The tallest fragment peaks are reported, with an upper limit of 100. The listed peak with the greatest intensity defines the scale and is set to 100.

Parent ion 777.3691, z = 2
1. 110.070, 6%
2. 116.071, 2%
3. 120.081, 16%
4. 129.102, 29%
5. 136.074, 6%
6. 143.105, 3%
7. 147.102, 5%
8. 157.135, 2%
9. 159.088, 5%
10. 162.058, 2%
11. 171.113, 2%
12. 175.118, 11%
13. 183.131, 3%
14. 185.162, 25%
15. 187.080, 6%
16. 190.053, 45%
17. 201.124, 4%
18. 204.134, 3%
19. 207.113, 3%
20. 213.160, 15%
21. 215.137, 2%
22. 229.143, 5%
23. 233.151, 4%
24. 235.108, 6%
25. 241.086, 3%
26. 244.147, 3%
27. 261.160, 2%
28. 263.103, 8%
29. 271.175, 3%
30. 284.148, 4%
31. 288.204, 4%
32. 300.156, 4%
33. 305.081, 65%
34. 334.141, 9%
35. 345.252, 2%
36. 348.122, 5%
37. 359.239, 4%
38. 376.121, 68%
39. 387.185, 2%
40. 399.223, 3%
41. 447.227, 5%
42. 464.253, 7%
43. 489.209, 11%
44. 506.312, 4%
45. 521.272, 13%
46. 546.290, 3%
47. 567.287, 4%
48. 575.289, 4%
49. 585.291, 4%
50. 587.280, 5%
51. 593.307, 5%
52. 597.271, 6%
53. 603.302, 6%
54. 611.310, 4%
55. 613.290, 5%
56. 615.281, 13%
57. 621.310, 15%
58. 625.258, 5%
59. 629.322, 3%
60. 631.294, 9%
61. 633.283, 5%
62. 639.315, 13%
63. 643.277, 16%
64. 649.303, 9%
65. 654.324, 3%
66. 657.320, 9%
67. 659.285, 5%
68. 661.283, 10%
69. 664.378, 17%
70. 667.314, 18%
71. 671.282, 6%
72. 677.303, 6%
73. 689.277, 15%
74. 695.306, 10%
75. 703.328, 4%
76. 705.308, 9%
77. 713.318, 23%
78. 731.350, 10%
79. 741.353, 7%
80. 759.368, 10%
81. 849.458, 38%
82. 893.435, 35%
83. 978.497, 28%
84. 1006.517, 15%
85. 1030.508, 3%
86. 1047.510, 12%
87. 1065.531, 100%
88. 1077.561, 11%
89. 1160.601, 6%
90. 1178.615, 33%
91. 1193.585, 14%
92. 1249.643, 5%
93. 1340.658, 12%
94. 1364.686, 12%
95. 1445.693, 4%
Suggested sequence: (ac)-M(ox)DALSEANGTFALR [99%]
Modifications: acetylation on the N-terminus and oxidation on M1
Elemental formula: C65H104N18O24S
Monoisotopic mass: 1552.7192 Da
Intensity explained: 47%
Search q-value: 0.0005
Precursor neutral mass: 1552.724 Da
Order not shown by the fragments: A7-N8, G9-T10
Interpreted peaks: F immonium at 120.08 | a1 at 162.06 | y1 at 175.12 | b1 at 190.05 | int LS at 201.12 | y2-17 at 271.18 | y2 at 288.20 | int DAL at 300.16 | b2 at 305.08 | a3 at 348.12 | y3 at 359.24 | b3 at 376.12 | int DALS at 387.19 | b4 at 489.21 | y4 at 506.31 | y6 at 664.38 | y8 at 849.46 | y9 at 978.50 | y10-18 at 1047.51 | y10 at 1065.53 | y11-18 at 1160.60 | y11 at 1178.62 | y12 at 1249.64 | y13 at 1364.69

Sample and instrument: Proteins were proteolysed with trypsin.